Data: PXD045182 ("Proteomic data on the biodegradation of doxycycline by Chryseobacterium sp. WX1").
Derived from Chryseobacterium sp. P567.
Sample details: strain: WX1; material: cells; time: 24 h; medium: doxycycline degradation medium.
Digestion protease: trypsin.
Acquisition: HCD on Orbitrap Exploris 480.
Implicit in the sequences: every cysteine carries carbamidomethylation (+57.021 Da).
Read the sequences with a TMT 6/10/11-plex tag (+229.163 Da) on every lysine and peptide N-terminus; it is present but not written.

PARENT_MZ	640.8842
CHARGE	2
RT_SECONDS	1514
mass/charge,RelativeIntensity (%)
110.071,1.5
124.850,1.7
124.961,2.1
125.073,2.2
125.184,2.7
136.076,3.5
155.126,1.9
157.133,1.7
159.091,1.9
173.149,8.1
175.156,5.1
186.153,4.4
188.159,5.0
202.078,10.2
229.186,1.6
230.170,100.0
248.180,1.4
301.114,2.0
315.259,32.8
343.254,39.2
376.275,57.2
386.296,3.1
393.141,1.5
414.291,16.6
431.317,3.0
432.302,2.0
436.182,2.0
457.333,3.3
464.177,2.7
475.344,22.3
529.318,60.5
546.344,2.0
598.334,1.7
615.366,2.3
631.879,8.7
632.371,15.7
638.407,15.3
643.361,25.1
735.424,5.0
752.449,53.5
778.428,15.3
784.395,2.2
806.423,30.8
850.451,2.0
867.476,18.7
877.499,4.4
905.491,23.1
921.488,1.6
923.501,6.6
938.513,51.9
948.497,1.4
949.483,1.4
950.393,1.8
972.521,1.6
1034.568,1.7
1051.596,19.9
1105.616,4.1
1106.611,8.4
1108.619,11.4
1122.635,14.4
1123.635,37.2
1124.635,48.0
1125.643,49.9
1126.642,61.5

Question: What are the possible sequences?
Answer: IADNYVK (prob. 99%)

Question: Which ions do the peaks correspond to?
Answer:
136.076	imm(Y)
230.170	whole tag
301.114	int ADN
315.259	a1
343.254	b1
376.275	y1
386.296	a2
393.141	int DNY
414.291	b2
457.333	y2-H2O
464.177	int ADNY
475.344	y2
529.318	b3
615.366	a4
631.879	precursor-H2O++
632.371	precursor-NH3++
638.407	y3
643.361	b4
735.424	y4-NH3
752.449	y4
778.428	a5
806.423	b5
850.451	y5-NH3
867.476	y5
877.499	a6
905.491	b6
921.488	y6-NH3
938.513	y6

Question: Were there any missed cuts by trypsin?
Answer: Count: 0.

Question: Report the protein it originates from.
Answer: Gamma carbonic anhydrase family protein (EG352_11335, A0A1Z3W4E7, Chryseobacterium indologenes), residues 158 to 164; number of other genes with the same peptide: 5.